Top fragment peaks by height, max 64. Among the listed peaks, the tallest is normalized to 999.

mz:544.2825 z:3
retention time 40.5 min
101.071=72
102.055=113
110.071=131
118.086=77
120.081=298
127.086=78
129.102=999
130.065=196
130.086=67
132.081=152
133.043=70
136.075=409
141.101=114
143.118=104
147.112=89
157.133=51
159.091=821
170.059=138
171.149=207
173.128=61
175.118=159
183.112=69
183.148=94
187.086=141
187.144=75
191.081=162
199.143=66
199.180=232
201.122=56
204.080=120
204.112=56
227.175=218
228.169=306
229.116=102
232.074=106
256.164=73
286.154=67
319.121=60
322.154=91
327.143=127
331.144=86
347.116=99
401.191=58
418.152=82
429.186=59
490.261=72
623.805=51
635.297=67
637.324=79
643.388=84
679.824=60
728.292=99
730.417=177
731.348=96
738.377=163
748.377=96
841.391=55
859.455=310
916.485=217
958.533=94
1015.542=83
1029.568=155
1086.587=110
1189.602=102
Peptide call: VVWC[+57.0215]AVGEQE[+57.0215]LRK
Est. probability: 0.70
Fragment ions: 129.102 y1-H2O | 159.091 W immonium | 859.455 y6 | 916.485 y7 | 171.149 a2 | 730.417 y5 | 102.055 E immonium | 1086.587 y9 | 147.112 y1 | 331.144 int. C[+57.0215]AV | 1015.542 y8 | 418.152 int. WC[+57.0215]A | 101.071 Q immonium | 133.043 C(cam) immonium | 130.086 y1-NH3 | 199.143 b2 | 623.805 y10²⁺

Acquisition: The study's record names Mycobacterium tuberculosis and Homo sapiens. Sample conditions: extract: FASP tryptic digest. Digestion protease: trypsin. How were the spectra acquired? On Q Exactive, using HCD.